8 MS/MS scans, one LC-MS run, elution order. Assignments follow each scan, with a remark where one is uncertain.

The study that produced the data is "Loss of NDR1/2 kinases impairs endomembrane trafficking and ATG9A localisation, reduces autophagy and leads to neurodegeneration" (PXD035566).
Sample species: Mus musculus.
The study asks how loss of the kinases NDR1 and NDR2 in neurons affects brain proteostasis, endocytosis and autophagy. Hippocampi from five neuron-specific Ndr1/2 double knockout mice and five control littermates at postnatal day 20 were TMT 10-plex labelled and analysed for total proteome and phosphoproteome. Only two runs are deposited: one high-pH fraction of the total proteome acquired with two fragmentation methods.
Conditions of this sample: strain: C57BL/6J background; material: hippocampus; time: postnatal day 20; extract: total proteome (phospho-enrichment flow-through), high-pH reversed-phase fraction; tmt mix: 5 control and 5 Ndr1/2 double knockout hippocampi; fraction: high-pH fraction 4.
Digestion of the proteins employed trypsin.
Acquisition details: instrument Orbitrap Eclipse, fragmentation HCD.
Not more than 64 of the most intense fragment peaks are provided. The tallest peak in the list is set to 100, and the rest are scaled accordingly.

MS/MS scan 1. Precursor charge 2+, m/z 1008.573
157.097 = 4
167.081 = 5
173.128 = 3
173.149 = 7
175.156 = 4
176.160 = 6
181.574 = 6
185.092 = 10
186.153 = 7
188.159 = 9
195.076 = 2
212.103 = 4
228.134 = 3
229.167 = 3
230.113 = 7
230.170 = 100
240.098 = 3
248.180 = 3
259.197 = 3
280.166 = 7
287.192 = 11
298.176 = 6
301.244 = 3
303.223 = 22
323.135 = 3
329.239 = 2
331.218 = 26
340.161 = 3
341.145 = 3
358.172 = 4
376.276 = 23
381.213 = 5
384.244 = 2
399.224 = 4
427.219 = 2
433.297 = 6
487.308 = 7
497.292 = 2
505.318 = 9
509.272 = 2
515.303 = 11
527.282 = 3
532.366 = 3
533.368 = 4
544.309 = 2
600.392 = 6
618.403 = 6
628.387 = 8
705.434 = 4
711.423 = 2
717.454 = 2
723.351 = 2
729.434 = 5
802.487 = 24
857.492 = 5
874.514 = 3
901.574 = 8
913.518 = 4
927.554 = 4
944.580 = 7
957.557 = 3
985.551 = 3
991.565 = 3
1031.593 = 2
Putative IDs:
  [TMT6plex]-TPSLTQQTQPSLEK[TMT6plex]	99%
Matched intensity: 64%; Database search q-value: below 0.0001
Identified fragments: 376.28 [y1], 505.32 [y2], 618.40 [y3], 705.43 [y4], 802.49 [y5], 1031.59 [y7], 331.22 [b1], 515.30 [b3], 628.39 [b4], 729.43 [b5], 857.49 [b6], 985.55 [b7], 600.39 [y3-H2O], 913.52 [y6-NH3], 497.29 [b3-H2O], 711.42 [b5-H2O], 303.22 [a1], 487.31 [a3], 957.56 [a7], 280.17 [int. PSL-H2O], 298.18 [int. PSL], 340.16 [int. TQQ-H2O], 358.17 [int. TQQ], 399.22 [int. PSLT], 427.22 [int. PSLE], 527.28 [int. PSLTQ], 230.17 [cleaved tag]

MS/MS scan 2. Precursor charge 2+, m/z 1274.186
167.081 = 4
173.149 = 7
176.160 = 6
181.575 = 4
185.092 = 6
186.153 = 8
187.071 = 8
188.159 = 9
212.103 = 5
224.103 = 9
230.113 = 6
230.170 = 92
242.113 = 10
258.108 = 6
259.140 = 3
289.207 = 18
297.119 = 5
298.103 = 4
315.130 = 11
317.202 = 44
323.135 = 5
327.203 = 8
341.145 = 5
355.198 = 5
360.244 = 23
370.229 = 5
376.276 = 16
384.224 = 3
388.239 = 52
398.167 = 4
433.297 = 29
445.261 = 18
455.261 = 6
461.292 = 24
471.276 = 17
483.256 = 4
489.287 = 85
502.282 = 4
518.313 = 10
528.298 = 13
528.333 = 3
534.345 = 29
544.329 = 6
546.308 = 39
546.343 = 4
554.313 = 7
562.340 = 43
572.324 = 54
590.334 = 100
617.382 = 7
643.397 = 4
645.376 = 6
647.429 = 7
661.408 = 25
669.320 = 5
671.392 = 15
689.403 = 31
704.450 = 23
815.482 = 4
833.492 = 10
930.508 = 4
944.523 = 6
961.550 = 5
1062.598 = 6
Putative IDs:
  [TMT6plex]-SATTVPSGLGAGEQTQEGLTGK[TMT6plex]	99%
Matched intensity: 81%; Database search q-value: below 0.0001
Identified fragments: 376.28 [y1], 433.30 [y2], 534.35 [y3], 647.43 [y4], 704.45 [y5], 833.49 [y6], 961.55 [y7], 1062.60 [y8], 317.20 [b1], 388.24 [b2], 489.29 [b3], 590.33 [b4], 689.40 [b5], 930.51 [b8], 815.48 [y6-H2O], 944.52 [y7-NH3], 370.23 [b2-H2O], 471.28 [b3-H2O], 572.32 [b4-H2O], 671.39 [b5-H2O], 289.21 [a1], 360.24 [a2], 461.29 [a3], 562.34 [a4], 661.41 [a5], 167.08 [int. PS-H2O], 185.09 [int. PS], 187.07 [int. GE], 212.10 [int. QT-H2O], 224.10 [int. PSG-H2O], 230.11 [int. QT], 242.11 [int. PSG], 258.11 [int. EQ], 297.12 [int. GEQ-H2O], 315.13 [int. GEQ], 355.20 [int. PSGL], 483.26 [int. PSGLGA], 230.17 [cleaved tag]

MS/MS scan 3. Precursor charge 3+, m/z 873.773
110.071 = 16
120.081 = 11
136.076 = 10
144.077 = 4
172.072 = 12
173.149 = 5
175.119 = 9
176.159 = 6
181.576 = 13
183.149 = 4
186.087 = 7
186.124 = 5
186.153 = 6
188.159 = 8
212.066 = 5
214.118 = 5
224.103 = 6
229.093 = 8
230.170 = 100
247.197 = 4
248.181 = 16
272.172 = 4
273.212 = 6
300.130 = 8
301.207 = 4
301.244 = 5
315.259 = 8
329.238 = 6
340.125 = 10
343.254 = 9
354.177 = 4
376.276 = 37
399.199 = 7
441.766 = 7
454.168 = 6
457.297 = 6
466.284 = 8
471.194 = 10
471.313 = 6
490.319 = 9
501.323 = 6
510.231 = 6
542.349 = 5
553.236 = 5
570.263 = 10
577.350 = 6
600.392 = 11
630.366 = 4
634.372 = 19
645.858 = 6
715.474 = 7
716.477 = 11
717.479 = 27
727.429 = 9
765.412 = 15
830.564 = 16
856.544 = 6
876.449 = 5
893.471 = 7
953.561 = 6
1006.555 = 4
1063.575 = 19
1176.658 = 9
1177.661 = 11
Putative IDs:
  [TMT6plex]-LQAAGGPLGDFSSEPLQM[Oxidation]DRER	60%
Identified fragments: 175.12 [y1], 343.25 [b1], 471.31 [b2], 542.35 [b3], 727.43 [b6], 315.26 [a1], 120.08 [imm. F], 230.17 [cleaved tag]

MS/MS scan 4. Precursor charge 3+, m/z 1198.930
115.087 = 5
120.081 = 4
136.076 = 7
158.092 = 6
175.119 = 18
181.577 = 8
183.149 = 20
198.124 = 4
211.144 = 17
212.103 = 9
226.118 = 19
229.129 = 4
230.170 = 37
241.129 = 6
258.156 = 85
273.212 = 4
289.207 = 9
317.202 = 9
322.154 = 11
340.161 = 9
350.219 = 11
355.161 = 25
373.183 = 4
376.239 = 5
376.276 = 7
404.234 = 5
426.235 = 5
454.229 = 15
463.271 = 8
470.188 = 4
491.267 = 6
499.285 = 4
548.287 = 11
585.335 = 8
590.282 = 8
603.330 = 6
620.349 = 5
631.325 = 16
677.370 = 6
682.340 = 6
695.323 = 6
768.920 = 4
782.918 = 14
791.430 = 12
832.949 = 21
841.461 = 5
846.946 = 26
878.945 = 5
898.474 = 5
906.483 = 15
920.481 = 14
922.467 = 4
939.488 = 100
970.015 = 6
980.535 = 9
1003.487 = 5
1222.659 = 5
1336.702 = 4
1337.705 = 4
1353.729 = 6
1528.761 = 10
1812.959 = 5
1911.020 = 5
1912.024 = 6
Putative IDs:
  [TMT6plex]-SSSGM[Oxidation]PIRIENPNQFVPLYTDPQEVLDM[Oxidation]R	90%
Matched intensity: 51%; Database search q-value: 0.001
Identified fragments: 175.12 [y1], 322.15 [y2], 1003.49 [y8], 317.20 [b1], 404.23 [b2], 491.27 [b3], 548.29 [b4], 695.32 [b5], 878.95 [b14^2], 158.09 [y1-NH3], 258.16 [y2-CH4SO], 373.18 [y3-CH4SO], 585.34 [y5-CH4SO], 631.33 [y5-H2O], 939.49 [y8-CH4SO], 1528.76 [y13-CH4SO], 841.46 [b7-CH4SO], 1353.73 [b11-CH4SO], 289.21 [a1], 376.24 [a2], 463.27 [a3], 120.08 [imm. F], 136.08 [imm. Y], 230.17 [cleaved tag]

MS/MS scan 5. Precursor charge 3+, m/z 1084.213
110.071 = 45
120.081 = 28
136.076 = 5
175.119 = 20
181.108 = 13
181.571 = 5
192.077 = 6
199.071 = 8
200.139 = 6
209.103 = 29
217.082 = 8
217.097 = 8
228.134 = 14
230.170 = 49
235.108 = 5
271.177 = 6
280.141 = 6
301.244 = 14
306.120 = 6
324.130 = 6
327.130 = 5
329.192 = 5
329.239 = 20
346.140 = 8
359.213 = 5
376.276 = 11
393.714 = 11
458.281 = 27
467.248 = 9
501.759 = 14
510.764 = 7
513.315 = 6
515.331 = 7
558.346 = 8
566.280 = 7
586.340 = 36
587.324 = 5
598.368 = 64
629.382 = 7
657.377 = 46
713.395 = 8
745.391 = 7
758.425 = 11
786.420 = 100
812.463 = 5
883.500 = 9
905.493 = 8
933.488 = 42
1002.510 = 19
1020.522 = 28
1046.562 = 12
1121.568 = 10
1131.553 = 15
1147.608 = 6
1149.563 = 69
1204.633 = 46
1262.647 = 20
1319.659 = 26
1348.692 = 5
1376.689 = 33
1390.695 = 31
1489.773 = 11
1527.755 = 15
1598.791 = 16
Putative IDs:
  [TMT6plex]-VEQAEFSELNLVAHADGTYAVDM[Oxidation]QVLR	99%
Matched intensity: 90%; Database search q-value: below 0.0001
Identified fragments: 175.12 [y1], 515.33 [y4], 329.24 [b1], 458.28 [b2], 586.34 [b3], 657.38 [b4], 786.42 [b5], 933.49 [b6], 1020.52 [b7], 1149.56 [b8], 1262.65 [b9], 1376.69 [b10], 1489.77 [b11], 271.18 [y2-NH3], 598.37 [y5-CH4SO], 713.40 [y6-CH4SO], 812.46 [y7-CH4SO], 883.50 [y8-CH4SO], 1046.56 [y9-CH4SO], 1147.61 [y10-CH4SO], 1204.63 [y11-CH4SO], 1319.66 [y12-CH4SO], 1390.70 [y13-CH4SO], 1527.76 [y14-CH4SO], 1598.79 [y15-CH4SO], 1002.51 [b7-H2O], 1131.55 [b8-H2O], 301.24 [a1], 558.35 [a3], 629.38 [a4], 758.43 [a5], 905.49 [a6], 1121.57 [a8], 1348.69 [a10], 181.11 [int. AH-CO], 199.07 [int. SE-H2O], 200.14 [int. LN-CO], 209.10 [int. AH], 217.08 [int. SE], 217.10 [int. FS-H2O], 228.13 [int. LN], 235.11 [int. FS], 280.14 [int. AHA], 324.13 [int. HAD], 110.07 [imm. H], 120.08 [imm. F], 136.08 [imm. Y], 230.17 [cleaved tag]

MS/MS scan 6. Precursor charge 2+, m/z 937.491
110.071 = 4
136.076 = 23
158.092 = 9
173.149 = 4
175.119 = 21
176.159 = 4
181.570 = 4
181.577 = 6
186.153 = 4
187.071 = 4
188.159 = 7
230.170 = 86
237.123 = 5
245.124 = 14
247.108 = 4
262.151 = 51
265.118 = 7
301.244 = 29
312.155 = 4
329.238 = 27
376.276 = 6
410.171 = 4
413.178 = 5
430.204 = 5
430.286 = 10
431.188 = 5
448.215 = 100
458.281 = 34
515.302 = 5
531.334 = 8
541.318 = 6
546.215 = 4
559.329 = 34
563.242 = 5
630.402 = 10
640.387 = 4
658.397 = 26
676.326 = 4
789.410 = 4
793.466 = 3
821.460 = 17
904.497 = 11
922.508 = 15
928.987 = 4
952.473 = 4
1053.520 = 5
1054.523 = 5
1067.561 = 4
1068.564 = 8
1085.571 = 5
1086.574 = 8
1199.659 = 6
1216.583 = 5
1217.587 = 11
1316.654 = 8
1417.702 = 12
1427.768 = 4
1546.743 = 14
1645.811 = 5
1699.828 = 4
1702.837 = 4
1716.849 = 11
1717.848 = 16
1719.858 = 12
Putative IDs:
  [TMT6plex]-VETVYTYLLDGESR	99%
Matched intensity: 77%; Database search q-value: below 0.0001
Identified fragments: 175.12 [y1], 262.15 [y2], 448.22 [y4], 563.24 [y5], 676.33 [y6], 789.41 [y7], 952.47 [y8], 1053.52 [y9], 1216.58 [y10], 329.24 [b1], 458.28 [b2], 559.33 [b3], 658.40 [b4], 821.46 [b5], 922.51 [b6], 1085.57 [b7], 158.09 [y1-NH3], 245.12 [y2-NH3], 430.20 [y4-H2O], 431.19 [y4-NH3], 546.22 [y5-NH3], 541.32 [b3-H2O], 640.39 [b4-H2O], 904.50 [b6-H2O], 1067.56 [b7-H2O], 301.24 [a1], 430.29 [a2], 531.33 [a3], 630.40 [a4], 793.47 [a5], 187.07 [int. GE], 237.12 [int. YT-CO], 247.11 [int. YT-H2O], 265.12 [int. YT], 136.08 [imm. Y], 230.17 [cleaved tag], 1054.52 [y9 iso1]

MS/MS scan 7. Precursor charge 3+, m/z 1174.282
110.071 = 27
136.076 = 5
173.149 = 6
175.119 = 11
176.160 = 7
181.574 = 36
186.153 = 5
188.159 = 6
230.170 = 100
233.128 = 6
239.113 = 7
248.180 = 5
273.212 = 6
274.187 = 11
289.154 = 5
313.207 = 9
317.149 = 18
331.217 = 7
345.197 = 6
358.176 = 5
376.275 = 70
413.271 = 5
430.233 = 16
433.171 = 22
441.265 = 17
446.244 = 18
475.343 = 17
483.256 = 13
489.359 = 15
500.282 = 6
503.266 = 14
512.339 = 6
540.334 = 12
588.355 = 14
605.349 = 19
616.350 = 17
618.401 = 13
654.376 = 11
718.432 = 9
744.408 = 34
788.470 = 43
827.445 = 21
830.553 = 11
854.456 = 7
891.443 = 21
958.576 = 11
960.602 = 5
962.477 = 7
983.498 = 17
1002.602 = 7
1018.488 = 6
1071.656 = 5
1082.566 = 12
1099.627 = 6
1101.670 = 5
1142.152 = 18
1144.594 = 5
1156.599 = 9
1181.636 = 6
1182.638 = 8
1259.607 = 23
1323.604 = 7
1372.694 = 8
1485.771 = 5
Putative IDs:
  [TMT6plex]-TDGIQM[Oxidation]PYGDILLHTGDFTELGLPSEVK[TMT6plex]	90%
Matched intensity: 54%; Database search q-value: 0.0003
Identified fragments: 376.28 [y1], 475.34 [y2], 788.47 [y5], 958.58 [y7], 1071.66 [y8], 331.22 [b1], 446.24 [b2], 503.27 [b3], 616.35 [b4], 744.41 [b5], 891.44 [b6], 1323.60 [b10], 827.45 [b6-CH4SO], 1259.61 [b10-CH4SO], 1372.69 [b11-CH4SO], 1485.77 [b12-CH4SO], 588.36 [a4], 433.17 [int. PYGD], 110.07 [imm. H], 136.08 [imm. Y], 230.17 [cleaved tag]
Probable second peptide in the scan: [TMT6plex]-M[Oxidation]QVNAEEVVVGDLVEIK[TMT6plex] (2+, m/z 1173.65): 489.36 [y2], 618.40 [y3], 830.55 [y5], 1002.60 [y7], 1101.67 [y8]

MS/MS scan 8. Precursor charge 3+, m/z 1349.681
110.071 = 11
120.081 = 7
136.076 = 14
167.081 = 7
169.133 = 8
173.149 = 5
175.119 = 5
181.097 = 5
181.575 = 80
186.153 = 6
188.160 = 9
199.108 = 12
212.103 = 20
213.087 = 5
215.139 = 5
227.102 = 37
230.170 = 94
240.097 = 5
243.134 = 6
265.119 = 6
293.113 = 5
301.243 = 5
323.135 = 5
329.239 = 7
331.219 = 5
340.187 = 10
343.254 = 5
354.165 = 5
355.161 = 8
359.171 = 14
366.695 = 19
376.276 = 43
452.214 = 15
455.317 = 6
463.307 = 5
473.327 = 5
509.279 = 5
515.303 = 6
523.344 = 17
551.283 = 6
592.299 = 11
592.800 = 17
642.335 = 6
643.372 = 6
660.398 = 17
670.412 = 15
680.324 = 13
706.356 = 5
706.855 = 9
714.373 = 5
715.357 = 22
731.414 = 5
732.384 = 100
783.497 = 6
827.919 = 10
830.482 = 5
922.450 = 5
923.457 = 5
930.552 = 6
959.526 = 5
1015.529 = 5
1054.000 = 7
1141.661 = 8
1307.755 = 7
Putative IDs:
  [TMT6plex]-SRGSDPPAADVEIEYVTEEPEIYEPNFIFFK[TMT6plex]	90%
Matched intensity: 50%; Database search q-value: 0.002
Identified fragments: 376.28 [y1], 523.34 [y2], 670.41 [y3], 783.50 [y4], 1141.66 [y7], 732.38 [b5], 366.70 [b5^2], 592.30 [b10^2], 706.36 [b12^2], 714.37 [b5-H2O], 715.36 [b5-NH3], 340.19 [int. PEI], 355.16 [int. PAAD], 359.17 [int. PNF], 452.21 [int. PPAAD], 551.28 [int. PPAADV], 120.08 [imm. F], 136.08 [imm. Y], 230.17 [cleaved tag]